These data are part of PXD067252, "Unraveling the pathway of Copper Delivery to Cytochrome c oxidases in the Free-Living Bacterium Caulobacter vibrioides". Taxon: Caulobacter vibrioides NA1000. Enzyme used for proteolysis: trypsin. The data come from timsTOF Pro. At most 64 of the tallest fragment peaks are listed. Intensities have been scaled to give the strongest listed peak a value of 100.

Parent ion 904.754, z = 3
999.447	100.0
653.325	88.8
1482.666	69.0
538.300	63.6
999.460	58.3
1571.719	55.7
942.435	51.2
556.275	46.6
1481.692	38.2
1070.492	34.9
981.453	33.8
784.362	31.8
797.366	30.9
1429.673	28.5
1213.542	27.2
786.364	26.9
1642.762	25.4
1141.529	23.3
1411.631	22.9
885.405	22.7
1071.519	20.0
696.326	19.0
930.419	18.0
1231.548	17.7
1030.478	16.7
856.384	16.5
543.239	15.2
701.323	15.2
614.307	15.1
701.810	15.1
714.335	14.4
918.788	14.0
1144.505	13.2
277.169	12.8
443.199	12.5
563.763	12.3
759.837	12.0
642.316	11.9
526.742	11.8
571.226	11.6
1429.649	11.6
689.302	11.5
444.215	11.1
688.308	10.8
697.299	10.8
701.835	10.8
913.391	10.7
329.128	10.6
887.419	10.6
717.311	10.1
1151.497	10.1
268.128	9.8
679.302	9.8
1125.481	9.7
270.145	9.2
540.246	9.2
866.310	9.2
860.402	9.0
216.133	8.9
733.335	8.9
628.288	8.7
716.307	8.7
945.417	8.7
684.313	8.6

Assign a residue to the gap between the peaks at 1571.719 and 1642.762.
With a residue mass of 71.037, alanine (A) matches the gap of 71.043.

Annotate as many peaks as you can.
y4: 538.30
y5 +N[+0.9840]: 653.33
y6 +M: 784.36
y7 +T: 885.41
y8 +G: 942.44
y9 +G: 999.46
y10 +A: 1070.49
y11 +A: 1141.53
y13++ +AA: 642.32
y15 +PT: 1481.69
b5: 556.28
b7 +GT: 714.34
b9 +TD: 930.42
b11 +VD: 1144.51
b12 +S: 1231.55
b14 +PT: 1429.65
b16 +AA: 1571.72
b17 +A: 1642.76
y9-H2O: 981.45
y10-H2O++: 526.74
y14-NH3++: 684.31
b7-H2O: 696.33
b8-H2O: 797.37
b9-NH3: 913.39
b12-H2O: 1213.54
b14-H2O: 1411.63
b15-H2O: 1482.67
int(PTA): 270.15

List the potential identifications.
VDVNQGTTDVDSPTAAAAGGTMN[+0.9840]YVTR
Confidence in the match: 0.99

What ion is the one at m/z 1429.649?
That peak, m/z 1429.649, is b14: the first 14 residues (VDVNQGTTDVDSPT), charge 1+.

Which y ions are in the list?
y4, y5, y6, y7, y8, y9, y10, y11, y13 and y15.

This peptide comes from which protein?
TonB-dependent receptor (CCNA_00210, A0A0H3C4Q2), residues 142 to 168.

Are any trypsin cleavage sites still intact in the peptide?
No.